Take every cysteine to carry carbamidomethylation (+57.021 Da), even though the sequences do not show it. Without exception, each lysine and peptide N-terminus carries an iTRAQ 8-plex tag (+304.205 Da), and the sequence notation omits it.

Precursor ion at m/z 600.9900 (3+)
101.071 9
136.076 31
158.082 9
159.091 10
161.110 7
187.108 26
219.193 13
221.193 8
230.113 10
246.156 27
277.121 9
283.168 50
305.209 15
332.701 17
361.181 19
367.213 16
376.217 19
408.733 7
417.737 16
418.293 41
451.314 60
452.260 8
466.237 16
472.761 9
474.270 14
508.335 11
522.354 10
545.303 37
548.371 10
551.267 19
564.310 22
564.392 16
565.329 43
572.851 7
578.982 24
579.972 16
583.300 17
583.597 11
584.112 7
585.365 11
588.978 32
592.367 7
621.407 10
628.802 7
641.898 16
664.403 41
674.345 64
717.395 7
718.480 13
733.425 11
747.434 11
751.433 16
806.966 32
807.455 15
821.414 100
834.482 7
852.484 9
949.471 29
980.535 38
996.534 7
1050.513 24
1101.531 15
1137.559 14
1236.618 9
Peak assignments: 101.07 [immonium Q]; 187.11 [internal VS]; 230.11 [internal TQ]; 246.16 [y2]; 361.18 [y3]; 418.29 [b1]; 466.24 [y8-H2O++]; 474.27 [y4]; 545.30 [y5]; 565.33 [b2]; 664.40 [b3]; 674.35 [y6]; 733.43 [b4-H2O]; 751.43 [b4]; 821.41 [y7]; 834.48 [b5-H2O]; 852.48 [b5]; 949.47 [y8]; 980.54 [b6]; 1050.51 [y9]; 1137.56 [y10]; 1236.62 [y11]
Hits:
1) IM[Oxidation]VSTQFEALDAR, probability 0.99
Mods: oxidation on M2
Chemical formula: C71[13C]7H129N20[15N]O25S
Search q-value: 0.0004
Precursor neutral mass: 1799.948 Da
Order taken from the database: A12-R13

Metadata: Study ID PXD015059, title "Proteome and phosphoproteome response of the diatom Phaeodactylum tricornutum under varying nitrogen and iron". Biological source: Phaeodactylum tricornutum. Sample conditions: material: cells. Protease used: trypsin. Acquisition instrument: LTQ Orbitrap Velos.